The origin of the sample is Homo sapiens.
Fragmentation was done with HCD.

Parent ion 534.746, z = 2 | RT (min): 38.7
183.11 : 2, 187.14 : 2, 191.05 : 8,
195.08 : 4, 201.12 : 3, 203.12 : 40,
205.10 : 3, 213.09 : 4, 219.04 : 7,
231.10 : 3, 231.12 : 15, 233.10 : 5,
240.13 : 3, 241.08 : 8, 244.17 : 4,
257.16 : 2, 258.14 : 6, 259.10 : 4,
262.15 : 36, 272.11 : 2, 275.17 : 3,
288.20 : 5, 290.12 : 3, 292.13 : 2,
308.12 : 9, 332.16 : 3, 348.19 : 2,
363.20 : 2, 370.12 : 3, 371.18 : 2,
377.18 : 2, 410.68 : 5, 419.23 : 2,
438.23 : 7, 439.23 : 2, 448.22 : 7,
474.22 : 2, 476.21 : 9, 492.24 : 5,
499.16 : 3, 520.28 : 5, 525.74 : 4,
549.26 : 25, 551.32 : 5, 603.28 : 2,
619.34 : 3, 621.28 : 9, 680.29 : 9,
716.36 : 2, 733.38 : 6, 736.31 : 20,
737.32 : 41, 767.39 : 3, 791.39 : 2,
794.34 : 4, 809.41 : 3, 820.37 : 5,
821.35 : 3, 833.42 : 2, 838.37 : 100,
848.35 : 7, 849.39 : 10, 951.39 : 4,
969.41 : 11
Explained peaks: 262.15 is y2 +SR; 377.18 is y3 +D; 448.22 is y4 +A; 549.26 is y5 +T; 737.32 is y7 +GM; 838.37 is y8 +T; 969.41 is y9 +M; 231.12 is b2 +VM; 332.16 is b3 +T; 820.37 is y8-H2O; 410.68 is y8-H2O²⁺; 476.21 is y9-H2O²⁺; 371.18 is b4-H2O; 203.12 is a2; 525.74 is p-H2O²⁺; 205.10 is internal MT-CO; 233.10 is internal MT; 272.11 is internal MTG-H2O; 290.12 is internal MTG
Possible peptides: {"VMTGMTADSR": "99%"}
Modifications: none; Formula: C41H73N13O16S2; Explained intensity: 61%; Protein: Proteasome subunit alpha type-6 (PSMA6, P60900); Position in protein: 79-88; Order not fixed by the main ion series: G4-M5, S9-R10